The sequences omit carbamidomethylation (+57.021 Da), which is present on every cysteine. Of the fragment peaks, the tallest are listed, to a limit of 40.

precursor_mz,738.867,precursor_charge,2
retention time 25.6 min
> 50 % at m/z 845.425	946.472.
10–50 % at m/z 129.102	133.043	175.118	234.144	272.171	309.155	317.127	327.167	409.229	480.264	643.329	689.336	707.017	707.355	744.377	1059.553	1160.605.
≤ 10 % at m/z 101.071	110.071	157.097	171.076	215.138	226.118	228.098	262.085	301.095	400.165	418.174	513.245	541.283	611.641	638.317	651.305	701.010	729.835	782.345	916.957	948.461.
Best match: VGCTLTTTYAHPR, probability 99%
PTMs: only the fixed ones
Formula: C63H101N19O20S
Intensity explained: 69%
Backbone bonds with an ion: 12 of 12
Source protein: Tektin-3 (TEKT3, Q9BXF9)
Measured neutral mass: 1475.719 Da
Order not shown by the fragments: none
Interpreted peaks: {"y1": 175.118, "y2": 272.171, "y3": 409.229, "y4": 480.264, "y5": 643.329, "y6": 744.377, "y7": 845.425, "y8": 946.472, "y9": 1059.553, "y10": 1160.605, "y12^2": 689.336, "b2": 157.097, "b3": 317.127, "b4": 418.174, "b4-H2O": 400.165, "b5-H2O": 513.245, "a2": 129.102, "internal-TL": 215.138, "internal-CT": 262.085, "immonium H": 110.071, "immonium C(cam)": 133.043}

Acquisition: Sample organism: Homo sapiens. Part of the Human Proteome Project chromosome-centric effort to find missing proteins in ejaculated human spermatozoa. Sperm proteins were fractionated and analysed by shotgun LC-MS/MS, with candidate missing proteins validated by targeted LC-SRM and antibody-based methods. Proteins were proteolysed with trypsin. Fragmented by HCD.